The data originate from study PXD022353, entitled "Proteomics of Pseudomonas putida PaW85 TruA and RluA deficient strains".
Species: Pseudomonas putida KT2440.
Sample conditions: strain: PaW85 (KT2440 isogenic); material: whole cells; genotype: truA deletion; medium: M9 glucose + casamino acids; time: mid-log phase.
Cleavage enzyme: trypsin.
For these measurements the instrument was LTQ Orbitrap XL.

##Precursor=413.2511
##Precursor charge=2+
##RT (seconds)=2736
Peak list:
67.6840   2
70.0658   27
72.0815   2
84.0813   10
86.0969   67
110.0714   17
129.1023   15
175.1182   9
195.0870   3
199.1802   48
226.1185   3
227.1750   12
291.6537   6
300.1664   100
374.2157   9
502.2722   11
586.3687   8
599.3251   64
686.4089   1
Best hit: LLPQQAR
Reliability: good
PTMs: none | Calculated mass: 824.4868 Da | Backbone bonds with an ion: 4 of 6 | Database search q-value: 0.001 | Organism: Pseudomonas putida | Neutral mass: 824.488 Da | Order taken from the database: Q5-A6
Ion assignments: 70.0658 = Imm-P | 86.0969 = Imm-L/I | 175.1182 = y1 | 199.1802 = a2 | 226.1185 = int. PQ | 227.1750 = b2 | 291.6537 = y5-NH3++ | 300.1664 = y5++ | 374.2157 = y3 | 502.2722 = y4 | 599.3251 = y5